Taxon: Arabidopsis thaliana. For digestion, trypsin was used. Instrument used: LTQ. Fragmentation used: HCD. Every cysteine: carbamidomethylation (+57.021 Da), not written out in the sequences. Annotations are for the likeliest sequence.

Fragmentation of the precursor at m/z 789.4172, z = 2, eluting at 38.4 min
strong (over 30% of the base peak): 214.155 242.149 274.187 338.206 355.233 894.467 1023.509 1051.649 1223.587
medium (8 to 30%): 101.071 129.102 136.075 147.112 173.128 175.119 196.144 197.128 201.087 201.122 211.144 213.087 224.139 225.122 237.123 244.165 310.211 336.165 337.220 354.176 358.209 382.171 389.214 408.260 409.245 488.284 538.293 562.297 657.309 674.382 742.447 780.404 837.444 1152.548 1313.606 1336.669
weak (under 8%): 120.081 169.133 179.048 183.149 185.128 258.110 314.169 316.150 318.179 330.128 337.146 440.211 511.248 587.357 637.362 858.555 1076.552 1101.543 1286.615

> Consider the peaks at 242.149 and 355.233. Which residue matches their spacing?
The separation is 113.084, consistent with leucine or isoleucine (L/I) at residue mass 113.084.

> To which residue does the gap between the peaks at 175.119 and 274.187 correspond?
Between the peaks lies a gap of 99.068, matching valine (V), for which the residue mass is 99.068.

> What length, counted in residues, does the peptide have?
Number of residues: 14.

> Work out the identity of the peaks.
175.12	y1
274.19	y2
389.21	y3
488.28	y4
674.38	y6
837.44	y7
894.47	y8
1023.51	y9
1152.55	y10
1223.59	y11
1336.67	y12
242.15	b2
355.23	b3
224.14	b2-H2O
225.12	b2-NH3
337.22	b3-H2O
338.21	b3-NH3
408.26	b4-H2O
409.25	b4-NH3
1286.62	b12-H2O
101.07	a1
214.16	a2
780.40	prec-H2O^2
185.13	internal IA
201.09	internal AE
314.17	internal IAE
330.13	internal AEE
136.08	Y immonium

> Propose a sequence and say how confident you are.
QLIAEEGYSVVDVR
Chance of being right: 90%
Lower-ranked matches: none in contention